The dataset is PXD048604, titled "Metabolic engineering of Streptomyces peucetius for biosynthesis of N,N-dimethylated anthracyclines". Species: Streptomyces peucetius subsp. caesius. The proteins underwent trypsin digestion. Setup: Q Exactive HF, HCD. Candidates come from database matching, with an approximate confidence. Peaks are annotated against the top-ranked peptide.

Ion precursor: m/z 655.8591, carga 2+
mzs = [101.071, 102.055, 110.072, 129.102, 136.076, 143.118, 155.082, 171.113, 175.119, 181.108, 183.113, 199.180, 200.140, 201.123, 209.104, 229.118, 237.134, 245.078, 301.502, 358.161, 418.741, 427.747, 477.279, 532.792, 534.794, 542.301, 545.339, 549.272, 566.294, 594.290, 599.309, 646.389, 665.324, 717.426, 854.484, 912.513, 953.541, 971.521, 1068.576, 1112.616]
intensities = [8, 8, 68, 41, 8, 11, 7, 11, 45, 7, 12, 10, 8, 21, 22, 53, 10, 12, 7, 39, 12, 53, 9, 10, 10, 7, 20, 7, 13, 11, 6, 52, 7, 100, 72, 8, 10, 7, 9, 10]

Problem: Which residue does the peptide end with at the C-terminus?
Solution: It is arginine (R).

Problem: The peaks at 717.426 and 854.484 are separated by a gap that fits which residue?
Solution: The step is 137.058; histidine (H) has residue mass 137.059 and matches it.

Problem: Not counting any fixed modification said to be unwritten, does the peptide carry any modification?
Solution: No.

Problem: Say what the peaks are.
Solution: y1 = 175.119; y5 = 545.339; y6 = 646.389; y7 = 717.426; y8 = 854.484; y8++ = 427.747; y9++ = 477.279; y11++ = 599.309; b2 = 229.118; b3 = 358.161; b5 = 594.290; b6 = 665.324; y8-H2O++ = 418.741; y10-H2O++ = 532.792; a2 = 201.123; a5 = 566.294; internal-HA-CO = 181.108; internal-HA = 209.104; internal-VH = 237.134; internal-DE = 245.078; immonium E = 102.055; immonium H = 110.072

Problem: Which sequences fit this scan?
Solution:
1. LDEVHATGSLLR	99%

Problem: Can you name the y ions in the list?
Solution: y1, y5, y6, y7, y8, y9 and y11.

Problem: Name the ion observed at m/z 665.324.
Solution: The peak at m/z 665.324 is assigned to b6, which represents the first 6 residues (LDEVHA), charge 1+.